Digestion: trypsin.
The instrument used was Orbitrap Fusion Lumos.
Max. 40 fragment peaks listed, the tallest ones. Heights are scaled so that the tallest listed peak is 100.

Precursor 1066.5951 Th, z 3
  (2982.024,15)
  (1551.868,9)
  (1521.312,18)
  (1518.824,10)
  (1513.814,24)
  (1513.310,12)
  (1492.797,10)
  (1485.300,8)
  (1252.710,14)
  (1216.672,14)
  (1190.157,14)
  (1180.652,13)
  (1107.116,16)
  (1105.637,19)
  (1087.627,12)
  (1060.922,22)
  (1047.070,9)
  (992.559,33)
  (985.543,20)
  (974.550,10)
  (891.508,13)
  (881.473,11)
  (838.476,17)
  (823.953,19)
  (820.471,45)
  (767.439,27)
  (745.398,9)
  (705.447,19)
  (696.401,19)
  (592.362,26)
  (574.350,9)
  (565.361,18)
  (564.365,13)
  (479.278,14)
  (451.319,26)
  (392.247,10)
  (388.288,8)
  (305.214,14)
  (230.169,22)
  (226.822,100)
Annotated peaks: 820.471 (b5), 992.559 (b7), 767.439 (y4), 592.362 (b3), 451.319 (y1), 1060.922 (p-NH3^3), 985.543 (y6), 705.447 (b4), 823.953 (y9^2), 696.401 (y3), 1105.637 (b8), 565.361 (y2), 838.476 (y5), 1107.116 (b15^2), 1252.710 (b9), 305.214 (intact tag), 479.278 (b2), 564.365 (a3), 1180.652 (b16^2), 891.508 (b6), 1087.627 (b8-H2O), 881.473 (y10^2), 392.247 (b1), 974.550 (b7-H2O), 1047.070 (y13^2), 1551.868 (b12), 574.350 (b3-H2O)
Likeliest peptide: [+304.2071]-SSILDATIFLADK[+304.2071]NDFAAMNK[+304.2071]
Conf.: 99%
Modifications: a TMTpro tag on the N-terminus, a TMTpro tag on K13 and a TMTpro tag on K21; Calculated monoisotopic mass: 3196.7624 Da; Precursor error: +0.3 ppm; Share of listed intensity explained: 64%; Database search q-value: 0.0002; Neutral mass: 3196.763 Da